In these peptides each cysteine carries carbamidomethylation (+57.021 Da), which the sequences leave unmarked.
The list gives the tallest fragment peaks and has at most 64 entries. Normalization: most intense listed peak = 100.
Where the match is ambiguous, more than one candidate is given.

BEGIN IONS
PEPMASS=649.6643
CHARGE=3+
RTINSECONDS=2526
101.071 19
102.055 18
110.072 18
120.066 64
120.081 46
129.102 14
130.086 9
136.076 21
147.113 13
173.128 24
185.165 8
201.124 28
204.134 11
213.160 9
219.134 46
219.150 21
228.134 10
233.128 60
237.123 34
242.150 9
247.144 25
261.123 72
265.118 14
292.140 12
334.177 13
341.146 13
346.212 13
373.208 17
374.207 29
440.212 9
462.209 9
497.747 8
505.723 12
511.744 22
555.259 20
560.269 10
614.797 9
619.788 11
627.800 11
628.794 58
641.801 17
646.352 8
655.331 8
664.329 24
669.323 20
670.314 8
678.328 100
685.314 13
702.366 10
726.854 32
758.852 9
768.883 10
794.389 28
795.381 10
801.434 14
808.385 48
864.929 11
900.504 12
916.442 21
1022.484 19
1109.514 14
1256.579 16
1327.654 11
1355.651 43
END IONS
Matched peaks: 120.07 is y1, 219.13 is y2, 247.14 is b2, 334.18 is b3, 916.44 is b9, 1256.58 is b12, 628.79 is b12(2+), 1355.65 is b13, 678.33 is b13(2+), 726.85 is b14(2+), 808.39 is b15(2+), 864.93 is b16(2+), 102.06 is y1-H2O, 201.12 is y2-H2O, 619.79 is b12-H2O(2+), 669.32 is b13-H2O(2+), 219.15 is a2, 1327.65 is a13, 185.17 is internal IV-CO, 213.16 is internal IV, 228.13 is internal QV, 233.13 is internal PY-CO, 261.12 is internal PY, 292.14 is internal GPH, 341.15 is internal PDQ, 374.21 is internal PYI, 440.21 is internal PDQV, 101.07 is immonium Q, 110.07 is immonium H, 120.08 is immonium F, 136.08 is immonium Y
Sequence: VFSPGPHGHPDQVPYIVT
P(correct): 99%
Chemical formula: C91H131N23O25
Calculated monoisotopic mass: 1945.9686 Da
Peptide ends: one end was not made by the enzyme
Order not fixed by the main ion series: V1-F2, P4-H9, P10-Q12

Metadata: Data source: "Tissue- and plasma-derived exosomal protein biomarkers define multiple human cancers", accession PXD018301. Organisms in this study: Homo sapiens and Mus musculus. Protease used: trypsin. Ions fragmented via HCD.